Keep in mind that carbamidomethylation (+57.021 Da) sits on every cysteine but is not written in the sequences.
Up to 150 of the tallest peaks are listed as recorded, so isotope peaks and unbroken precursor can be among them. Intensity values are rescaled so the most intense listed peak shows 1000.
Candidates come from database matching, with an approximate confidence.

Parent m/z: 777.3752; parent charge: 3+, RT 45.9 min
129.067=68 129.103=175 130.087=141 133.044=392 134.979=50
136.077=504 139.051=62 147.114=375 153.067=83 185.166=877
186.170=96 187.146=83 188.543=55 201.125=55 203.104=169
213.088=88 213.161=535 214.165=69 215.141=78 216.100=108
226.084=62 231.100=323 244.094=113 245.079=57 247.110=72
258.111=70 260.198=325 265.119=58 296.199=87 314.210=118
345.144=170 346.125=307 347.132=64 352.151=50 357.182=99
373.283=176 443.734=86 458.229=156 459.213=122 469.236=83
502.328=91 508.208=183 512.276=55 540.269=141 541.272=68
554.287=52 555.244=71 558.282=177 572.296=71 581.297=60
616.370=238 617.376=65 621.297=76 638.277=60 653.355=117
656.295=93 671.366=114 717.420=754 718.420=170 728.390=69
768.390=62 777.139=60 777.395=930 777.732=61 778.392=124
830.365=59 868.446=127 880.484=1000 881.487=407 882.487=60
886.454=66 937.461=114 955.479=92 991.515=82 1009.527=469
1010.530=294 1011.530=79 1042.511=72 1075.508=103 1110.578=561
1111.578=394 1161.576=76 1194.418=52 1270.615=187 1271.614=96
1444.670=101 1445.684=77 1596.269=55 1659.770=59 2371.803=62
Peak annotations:
147.114 y1+
260.198 y2+
373.283 y3+
187.146 y3++
502.328 y4+
616.370 y5+
717.420 y6+
880.484 y7+
1009.527 y8+
1110.578 y9+
1270.615 y10+
1444.670 y12+
1659.770 y15+
213.161 b2+
314.210 b3+
558.282 b5+
671.366 b6+
728.390 b7+
886.454 b9+
129.103 y1-H2O+
130.087 y1-NH3+
991.515 y8-H2O+
296.199 b3-H2O+
540.269 b5-H2O+
653.355 b6-H2O+
868.446 b9-H2O+
955.479 b10-H2O+
1042.511 b11-H2O+
185.166 a2+
203.104 internal TE-CO
213.088 internal TE-H2O
215.141 internal LT
216.100 internal TN
226.084 internal NE-H2O
231.100 internal TE
244.094 internal NE
245.079 internal ED
247.110 internal YT-H2O
265.119 internal YT
345.144 internal TNE
346.125 internal TED
357.182 internal NEI
458.229 internal TNEI
459.213 internal LTED
508.208 internal EYTN
133.044 imm C(cam)
136.077 imm Y
186.170 a2+ 13C
214.165 b2+ 13C
347.132 internal TED 13C
541.272 b5-H2O+ 13C
617.376 y5+ 13C
718.420 y6+ 13C
881.487 y7+ 13C
882.487 y7+ 13C2
1010.530 y8+ 13C
1011.530 y8+ 13C2
1111.578 y9+ 13C
1271.614 y10+ 13C
1445.684 y12+ 13C
Call: VLTEDLGGTSSCTEYTNEIIK 0.99
Mods: only the fixed ones | Formula: C98H160N24O39S | Theoretical neutral mass: 2329.0995 Da | Mass error: +1.8 ppm | Share of listed intensity explained: 81% | Bond coverage: 16 of 20 | Taxon: Trichoplusia ni

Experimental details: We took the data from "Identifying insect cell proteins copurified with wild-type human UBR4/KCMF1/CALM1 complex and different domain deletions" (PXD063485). The sample is from Trichoplusia ni. Sample conditions: strain: High Five cells; material: purified recombinant human UBR4/KCMF1/CALM1 complex with copurified insect proteins; extract: HisTrap affinity and size-exclusion purification. Protein cleavage by trypsin. Fragmentation by HCD; spectra measured on Orbitrap Exploris 480.